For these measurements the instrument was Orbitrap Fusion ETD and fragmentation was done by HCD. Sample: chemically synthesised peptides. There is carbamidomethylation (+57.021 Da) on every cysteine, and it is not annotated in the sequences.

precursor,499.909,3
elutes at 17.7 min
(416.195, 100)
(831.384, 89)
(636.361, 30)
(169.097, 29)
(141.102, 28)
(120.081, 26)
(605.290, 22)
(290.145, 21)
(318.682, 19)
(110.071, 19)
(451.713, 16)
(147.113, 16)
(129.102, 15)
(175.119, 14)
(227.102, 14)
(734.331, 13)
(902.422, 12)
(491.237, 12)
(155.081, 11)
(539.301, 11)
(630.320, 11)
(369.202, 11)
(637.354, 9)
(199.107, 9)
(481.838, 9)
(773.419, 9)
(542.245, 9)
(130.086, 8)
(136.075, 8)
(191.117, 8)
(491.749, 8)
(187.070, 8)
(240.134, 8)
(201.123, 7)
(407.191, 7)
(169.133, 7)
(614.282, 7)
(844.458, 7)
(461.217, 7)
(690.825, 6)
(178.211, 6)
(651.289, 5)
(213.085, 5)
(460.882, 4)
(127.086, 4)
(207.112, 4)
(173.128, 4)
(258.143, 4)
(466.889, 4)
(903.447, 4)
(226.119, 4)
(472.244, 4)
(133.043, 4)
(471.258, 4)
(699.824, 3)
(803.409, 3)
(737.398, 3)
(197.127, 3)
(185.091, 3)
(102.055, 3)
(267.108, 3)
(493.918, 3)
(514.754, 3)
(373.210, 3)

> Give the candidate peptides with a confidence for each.
1. VPDSASGM(+15.99)TPGLGHR (very high, 99%)

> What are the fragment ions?
Imm-H = 110.071, a2+ = 169.133, y1+ = 175.119, b2+ = 197.127, y6++ = 318.682, y3+ = 369.202, y14+++ = 466.889, prec-H2O+++ = 493.918, y10++ = 514.754, y5+ = 539.301, b7+ = 614.282, y6+ = 636.361, y6+ iso1 = 637.354, y13++ = 651.289, y14-H2O++ = 690.825, y14++ = 699.824, y7+ = 737.398